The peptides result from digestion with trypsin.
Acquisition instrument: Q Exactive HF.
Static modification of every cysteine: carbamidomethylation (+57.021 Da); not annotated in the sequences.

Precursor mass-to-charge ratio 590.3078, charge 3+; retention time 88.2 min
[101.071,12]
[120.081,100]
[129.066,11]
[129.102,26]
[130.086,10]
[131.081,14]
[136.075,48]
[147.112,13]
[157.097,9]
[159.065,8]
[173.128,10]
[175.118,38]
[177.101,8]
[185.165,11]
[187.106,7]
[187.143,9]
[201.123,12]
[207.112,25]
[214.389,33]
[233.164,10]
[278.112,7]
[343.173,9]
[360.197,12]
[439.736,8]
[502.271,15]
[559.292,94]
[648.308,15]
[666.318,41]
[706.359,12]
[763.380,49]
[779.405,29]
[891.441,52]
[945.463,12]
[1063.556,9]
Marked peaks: immonium F at 120.081; y6 at 559.292; y10 at 891.441; y8 at 763.380; b6 at 666.318; y1 at 175.118; b7 at 779.405; VG-CO internal at 129.102; y5 at 502.271; b6-H2O at 648.308; y7 at 706.359; y3 at 360.197; immonium Q at 101.071; GA internal at 129.066; VG internal at 157.097; b11 at 1063.556; y3-NH3 at 343.173; b8^2+ at 439.736
ID: EHTLNALVGAGFGAAGQR
Confidence in the match: 0.99
Modified residues: none
Molecular formula: C76H121N25O24
Calculated mass: 1767.9016 Da
Error: -0.0 ppm
Matched intensity: 69%
Bonds covered: 9 of 17
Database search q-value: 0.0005